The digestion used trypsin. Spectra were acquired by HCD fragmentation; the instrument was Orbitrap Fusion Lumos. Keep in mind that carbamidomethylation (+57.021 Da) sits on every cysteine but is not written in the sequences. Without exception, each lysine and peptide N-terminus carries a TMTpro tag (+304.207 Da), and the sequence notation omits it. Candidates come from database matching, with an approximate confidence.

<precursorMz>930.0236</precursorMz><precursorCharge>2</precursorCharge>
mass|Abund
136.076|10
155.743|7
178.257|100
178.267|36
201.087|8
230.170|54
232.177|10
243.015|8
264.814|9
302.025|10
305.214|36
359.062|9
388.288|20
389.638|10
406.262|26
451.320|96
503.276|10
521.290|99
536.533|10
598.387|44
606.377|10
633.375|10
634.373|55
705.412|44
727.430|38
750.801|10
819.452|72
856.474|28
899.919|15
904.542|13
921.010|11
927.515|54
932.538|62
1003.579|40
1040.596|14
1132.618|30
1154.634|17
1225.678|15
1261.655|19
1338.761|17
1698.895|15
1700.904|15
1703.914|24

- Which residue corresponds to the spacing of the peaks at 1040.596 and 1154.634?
  It works out to 114.038, which fits asparagine (N) (residue mass 114.043).

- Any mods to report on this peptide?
  Modifications to report: none.

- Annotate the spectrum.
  [(521.290, "b2"), (451.320, "y1"), (819.452, "b5"), (932.538, "b6"), (634.373, "b3"), (927.515, "y5"), (705.412, "b4"), (598.387, "y2"), (1003.579, "b7"), (727.430, "y3"), (305.214, "whole tag"), (1132.618, "b8"), (856.474, "y4"), (406.262, "b1"), (1261.655, "b9"), (1154.634, "y7"), (1338.761, "y9"), (1225.678, "y8"), (1040.596, "y6"), (904.542, "a6"), (921.010, "parent-H2O++"), (606.377, "a3"), (503.276, "b2-H2O"), (201.087, "int AE")]

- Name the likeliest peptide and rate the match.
  TDIANLAEEFK (confidence 99%)

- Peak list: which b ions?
  b1, b2, b3, b4, b5, b6, b7, b8 and b9.

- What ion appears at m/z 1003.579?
  m/z 1003.579: b7, the first 7 residues (TDIANLA), charge 1+.